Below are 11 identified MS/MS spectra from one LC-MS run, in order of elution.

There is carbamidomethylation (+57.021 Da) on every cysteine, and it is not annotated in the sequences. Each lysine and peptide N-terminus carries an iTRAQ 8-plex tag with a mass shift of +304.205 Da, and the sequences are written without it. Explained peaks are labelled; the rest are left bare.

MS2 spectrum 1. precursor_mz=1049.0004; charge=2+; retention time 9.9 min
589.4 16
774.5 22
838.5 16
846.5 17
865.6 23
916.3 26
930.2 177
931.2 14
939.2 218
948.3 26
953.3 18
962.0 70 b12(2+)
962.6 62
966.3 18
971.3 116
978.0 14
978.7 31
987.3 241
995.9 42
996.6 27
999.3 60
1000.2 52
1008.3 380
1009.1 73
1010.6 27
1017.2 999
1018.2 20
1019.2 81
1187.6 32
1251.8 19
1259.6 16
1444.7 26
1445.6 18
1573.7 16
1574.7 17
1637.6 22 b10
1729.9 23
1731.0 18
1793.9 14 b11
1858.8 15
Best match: M(ox)EQERQEQEERER (probable, 90%)

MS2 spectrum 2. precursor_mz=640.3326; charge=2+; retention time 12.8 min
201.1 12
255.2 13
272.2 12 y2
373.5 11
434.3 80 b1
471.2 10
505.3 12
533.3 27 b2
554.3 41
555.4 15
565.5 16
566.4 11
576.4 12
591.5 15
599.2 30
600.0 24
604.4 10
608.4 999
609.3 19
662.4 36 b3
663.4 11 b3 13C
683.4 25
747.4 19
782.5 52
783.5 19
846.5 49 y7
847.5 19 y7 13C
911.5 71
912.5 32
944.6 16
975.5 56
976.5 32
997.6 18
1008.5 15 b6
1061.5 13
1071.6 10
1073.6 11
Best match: EVEM(ox)QAPR (probable, 90%)

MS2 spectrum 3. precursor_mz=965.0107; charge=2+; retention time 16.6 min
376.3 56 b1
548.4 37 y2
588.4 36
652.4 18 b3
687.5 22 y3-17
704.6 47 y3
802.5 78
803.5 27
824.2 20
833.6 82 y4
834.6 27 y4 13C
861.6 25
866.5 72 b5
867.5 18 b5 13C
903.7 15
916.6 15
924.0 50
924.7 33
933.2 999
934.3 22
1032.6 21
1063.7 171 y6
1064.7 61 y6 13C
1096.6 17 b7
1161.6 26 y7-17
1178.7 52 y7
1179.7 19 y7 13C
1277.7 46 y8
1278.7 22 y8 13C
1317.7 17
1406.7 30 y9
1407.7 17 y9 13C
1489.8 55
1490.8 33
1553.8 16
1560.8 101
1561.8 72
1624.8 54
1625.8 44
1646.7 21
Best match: AM(ox)EVDTEERPK (secure, 99%)

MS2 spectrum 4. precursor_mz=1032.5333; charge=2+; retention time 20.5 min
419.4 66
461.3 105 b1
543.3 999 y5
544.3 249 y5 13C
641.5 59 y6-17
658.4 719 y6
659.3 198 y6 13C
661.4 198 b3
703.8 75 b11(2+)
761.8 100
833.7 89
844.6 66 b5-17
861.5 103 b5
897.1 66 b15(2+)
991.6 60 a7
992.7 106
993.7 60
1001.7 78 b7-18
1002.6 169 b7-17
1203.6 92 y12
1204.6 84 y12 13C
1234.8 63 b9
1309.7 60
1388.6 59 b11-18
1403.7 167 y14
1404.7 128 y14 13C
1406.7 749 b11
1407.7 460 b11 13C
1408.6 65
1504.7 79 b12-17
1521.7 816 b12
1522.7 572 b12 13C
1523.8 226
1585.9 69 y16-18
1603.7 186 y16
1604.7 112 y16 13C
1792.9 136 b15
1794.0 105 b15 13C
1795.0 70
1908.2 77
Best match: RAETVSASQGDDSIAPR (probable, 90%)

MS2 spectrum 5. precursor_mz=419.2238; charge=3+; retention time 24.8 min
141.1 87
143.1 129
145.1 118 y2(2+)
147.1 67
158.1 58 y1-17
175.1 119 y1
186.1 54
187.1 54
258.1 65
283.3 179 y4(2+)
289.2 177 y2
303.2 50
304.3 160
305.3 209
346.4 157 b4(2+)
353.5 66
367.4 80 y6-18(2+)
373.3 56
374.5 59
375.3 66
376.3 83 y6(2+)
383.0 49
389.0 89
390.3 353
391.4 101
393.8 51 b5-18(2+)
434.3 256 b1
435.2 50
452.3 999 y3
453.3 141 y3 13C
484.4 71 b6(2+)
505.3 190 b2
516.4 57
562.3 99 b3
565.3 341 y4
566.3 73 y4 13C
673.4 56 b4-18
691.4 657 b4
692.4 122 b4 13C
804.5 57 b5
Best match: EAGELYNR (secure, 99%)

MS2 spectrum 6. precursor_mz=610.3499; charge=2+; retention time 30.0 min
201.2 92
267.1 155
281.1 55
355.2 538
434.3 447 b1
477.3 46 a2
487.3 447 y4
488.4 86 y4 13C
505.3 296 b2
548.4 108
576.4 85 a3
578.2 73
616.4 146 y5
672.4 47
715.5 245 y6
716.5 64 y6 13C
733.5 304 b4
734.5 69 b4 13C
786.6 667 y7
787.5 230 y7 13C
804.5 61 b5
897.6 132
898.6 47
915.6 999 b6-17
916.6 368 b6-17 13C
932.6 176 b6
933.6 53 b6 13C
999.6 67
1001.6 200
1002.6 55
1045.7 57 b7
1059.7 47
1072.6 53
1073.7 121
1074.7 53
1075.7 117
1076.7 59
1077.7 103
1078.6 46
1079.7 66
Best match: EAVEAQIR (secure, 99%)

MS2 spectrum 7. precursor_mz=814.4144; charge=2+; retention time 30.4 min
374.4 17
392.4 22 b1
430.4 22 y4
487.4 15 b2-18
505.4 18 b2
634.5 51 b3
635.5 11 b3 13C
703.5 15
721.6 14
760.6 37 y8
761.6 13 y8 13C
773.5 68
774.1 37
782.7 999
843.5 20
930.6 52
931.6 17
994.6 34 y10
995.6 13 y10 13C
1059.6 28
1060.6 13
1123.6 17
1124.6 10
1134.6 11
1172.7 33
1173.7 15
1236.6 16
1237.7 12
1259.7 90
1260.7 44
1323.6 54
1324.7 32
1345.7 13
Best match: SLESM(ox)GGSEALAR (probable, 90%)

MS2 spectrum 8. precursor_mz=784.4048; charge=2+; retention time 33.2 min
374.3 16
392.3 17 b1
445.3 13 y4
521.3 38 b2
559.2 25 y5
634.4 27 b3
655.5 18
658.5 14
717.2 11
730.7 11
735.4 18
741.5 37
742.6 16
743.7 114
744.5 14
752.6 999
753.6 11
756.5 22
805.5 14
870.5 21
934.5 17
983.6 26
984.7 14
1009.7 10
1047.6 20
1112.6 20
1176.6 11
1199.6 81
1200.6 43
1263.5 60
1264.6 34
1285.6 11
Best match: SELEM(ox)VNGNVR (probable, 90%)

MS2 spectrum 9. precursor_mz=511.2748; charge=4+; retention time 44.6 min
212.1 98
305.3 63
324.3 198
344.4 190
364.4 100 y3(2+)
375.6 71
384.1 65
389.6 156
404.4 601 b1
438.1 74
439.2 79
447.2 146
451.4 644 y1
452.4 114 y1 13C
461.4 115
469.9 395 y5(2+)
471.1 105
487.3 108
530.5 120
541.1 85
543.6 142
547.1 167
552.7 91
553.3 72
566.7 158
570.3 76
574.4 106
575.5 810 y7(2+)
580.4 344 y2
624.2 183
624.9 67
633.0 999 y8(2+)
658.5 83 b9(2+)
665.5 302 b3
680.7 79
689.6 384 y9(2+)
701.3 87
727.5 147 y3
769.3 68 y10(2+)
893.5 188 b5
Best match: VTCIDPNPNFEK (secure, 99%)

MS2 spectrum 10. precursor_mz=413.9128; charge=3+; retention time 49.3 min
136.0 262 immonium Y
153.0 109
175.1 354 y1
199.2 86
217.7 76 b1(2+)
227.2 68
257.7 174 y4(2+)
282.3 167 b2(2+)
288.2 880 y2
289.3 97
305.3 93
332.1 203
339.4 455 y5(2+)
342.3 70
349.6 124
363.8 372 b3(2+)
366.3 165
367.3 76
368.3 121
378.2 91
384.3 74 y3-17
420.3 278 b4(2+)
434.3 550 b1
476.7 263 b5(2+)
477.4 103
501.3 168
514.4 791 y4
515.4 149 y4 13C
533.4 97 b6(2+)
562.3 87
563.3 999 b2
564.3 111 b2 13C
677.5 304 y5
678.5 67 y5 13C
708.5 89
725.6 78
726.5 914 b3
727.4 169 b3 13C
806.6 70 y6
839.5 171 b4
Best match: EEYLLLR (secure, 99%)

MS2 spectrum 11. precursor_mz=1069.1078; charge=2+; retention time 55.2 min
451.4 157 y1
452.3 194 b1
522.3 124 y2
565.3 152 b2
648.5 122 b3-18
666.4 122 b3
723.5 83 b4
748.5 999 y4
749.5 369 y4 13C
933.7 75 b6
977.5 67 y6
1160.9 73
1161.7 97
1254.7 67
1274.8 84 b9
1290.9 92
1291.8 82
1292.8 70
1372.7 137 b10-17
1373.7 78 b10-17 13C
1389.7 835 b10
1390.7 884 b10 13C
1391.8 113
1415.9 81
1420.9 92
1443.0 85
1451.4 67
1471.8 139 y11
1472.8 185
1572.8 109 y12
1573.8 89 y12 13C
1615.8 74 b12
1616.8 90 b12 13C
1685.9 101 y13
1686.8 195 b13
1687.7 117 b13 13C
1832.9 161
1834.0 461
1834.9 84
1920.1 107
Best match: FLTGPLNLNDPEAK (secure, 99%)

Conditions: Biological source: Rattus rattus. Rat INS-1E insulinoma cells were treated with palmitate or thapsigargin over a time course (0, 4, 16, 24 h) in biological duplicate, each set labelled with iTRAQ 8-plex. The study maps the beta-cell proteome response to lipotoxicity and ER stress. Sample conditions: material: INS-1E insulinoma cells; strain: INS-1E. Digestion of the proteins employed trypsin. Instrument = LTQ Orbitrap Velos; fragmentation = CID. Low-resolution MS/MS; allow 0.5 m/z on fragment masses.